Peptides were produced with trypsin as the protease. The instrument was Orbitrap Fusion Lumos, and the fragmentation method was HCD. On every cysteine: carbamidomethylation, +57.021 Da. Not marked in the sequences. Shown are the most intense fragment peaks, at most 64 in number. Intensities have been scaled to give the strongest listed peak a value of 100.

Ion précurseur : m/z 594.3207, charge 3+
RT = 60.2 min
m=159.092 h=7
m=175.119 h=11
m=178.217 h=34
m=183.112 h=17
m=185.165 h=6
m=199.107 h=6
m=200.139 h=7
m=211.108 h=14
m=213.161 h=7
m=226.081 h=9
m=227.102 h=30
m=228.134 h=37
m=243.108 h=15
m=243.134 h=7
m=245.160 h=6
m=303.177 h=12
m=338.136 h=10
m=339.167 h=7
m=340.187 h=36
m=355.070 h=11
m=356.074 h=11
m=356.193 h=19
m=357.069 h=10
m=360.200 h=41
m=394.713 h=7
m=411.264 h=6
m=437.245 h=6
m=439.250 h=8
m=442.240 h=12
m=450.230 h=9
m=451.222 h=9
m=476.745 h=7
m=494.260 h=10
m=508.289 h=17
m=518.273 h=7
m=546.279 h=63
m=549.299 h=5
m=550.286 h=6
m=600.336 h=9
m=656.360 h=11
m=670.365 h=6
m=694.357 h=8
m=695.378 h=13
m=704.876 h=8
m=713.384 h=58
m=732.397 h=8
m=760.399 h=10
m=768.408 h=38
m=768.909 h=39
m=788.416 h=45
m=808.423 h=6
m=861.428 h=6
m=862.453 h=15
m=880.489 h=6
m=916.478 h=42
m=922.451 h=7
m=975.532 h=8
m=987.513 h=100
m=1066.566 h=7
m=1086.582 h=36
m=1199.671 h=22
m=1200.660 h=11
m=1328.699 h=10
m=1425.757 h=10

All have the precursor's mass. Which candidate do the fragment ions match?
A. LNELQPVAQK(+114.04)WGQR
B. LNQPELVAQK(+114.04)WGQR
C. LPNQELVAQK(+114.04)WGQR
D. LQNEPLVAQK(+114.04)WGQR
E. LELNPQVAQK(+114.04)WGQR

Answer: B
A count of matched b and y ions gives 13 for A, 18 for B, 14 for C, 16 for D and 15 for E.

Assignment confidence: high
Ion assignments: {"159.092": "Imm-W", "175.119": "y1", "185.165": "int LV-CO", "199.107": "int PE-CO", "200.139": "a2", "211.108": "b2-NH3", "213.161": "int LV", "227.102": "int PE", "228.134": "b2", "243.108": "int NQ", "243.134": "int EL", "303.177": "y2", "339.167": "b3-NH3", "340.187": "int PEL", "356.193": "b3", "360.200": "y3", "394.713": "y5^2", "442.240": "int AQK(+114.04)", "450.230": "y6-NH3^2", "494.260": "y7^2", "546.279": "y4", "600.336": "y9^2", "695.378": "b6", "704.876": "y11-NH3^2", "713.384": "y11^2", "768.408": "y12-H2O^2", "768.909": "y12-H2O^2 M+1", "788.416": "y5", "916.478": "y6", "975.532": "b9-H2O", "987.513": "y7", "1086.582": "y8", "1199.671": "y9", "1328.699": "y10", "1425.757": "y11"}